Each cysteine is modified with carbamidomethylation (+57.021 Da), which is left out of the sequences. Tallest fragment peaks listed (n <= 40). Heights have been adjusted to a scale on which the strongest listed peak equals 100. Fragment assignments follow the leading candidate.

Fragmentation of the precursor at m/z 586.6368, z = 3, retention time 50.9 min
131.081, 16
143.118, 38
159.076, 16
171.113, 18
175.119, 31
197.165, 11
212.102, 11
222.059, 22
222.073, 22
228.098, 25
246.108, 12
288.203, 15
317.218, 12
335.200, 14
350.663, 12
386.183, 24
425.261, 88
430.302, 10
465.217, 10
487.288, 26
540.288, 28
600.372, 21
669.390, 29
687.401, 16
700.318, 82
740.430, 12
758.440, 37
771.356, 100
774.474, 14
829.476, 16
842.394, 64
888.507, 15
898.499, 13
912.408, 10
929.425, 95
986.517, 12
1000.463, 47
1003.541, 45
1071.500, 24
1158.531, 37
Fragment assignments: 175.119 -> y1 +R, 288.203 -> y2 +I, 425.261 -> y3 +H, 540.288 -> y4 +D, 700.318 -> y5 +C, 350.663 -> y5^2, 771.356 -> y6 +A, 386.183 -> y6^2, 842.394 -> y7 +A, 929.425 -> y8 +S, 465.217 -> y8^2, 1000.463 -> y9 +A, 1071.500 -> y10 +A, 1158.531 -> y11 +S, 487.288 -> b5, 600.372 -> b6 +L, 687.401 -> b7 +S, 758.440 -> b8 +A, 829.476 -> b9 +A, 669.390 -> b7-18, 335.200 -> b7-18^2, 740.430 -> b8-18, 898.499 -> b10-18, 131.081 -> internal SA-28, 159.076 -> internal SA, 228.098 -> internal SSA-18, 246.108 -> internal SSA
Call: KLSSALSAASAACDHIR, 0.99
Molecular formula: C72H124N24O25S
Theoretical neutral mass: 1756.8890 Da
Bonds covered: 12 of 16
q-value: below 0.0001
From protein: Malate dehydrogenase (KK1_023424, A0A151T1Y5)
Location: 240-256
Protein's organism: Cajanus cajan
Order not fixed by the main ion series: K1-A5
Another precursor seems to contribute: AVDNSGTVIGIK, charge 2, m/z 587.33; its peaks: 171.113 -> b2, 317.218 -> y3, 430.302 -> y4, 774.474 -> y8, 1003.541 -> y10

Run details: This sample is of Cajanus cajan origin. Proteolysis was carried out with trypsin. Mass spectrometer: Q Exactive HF.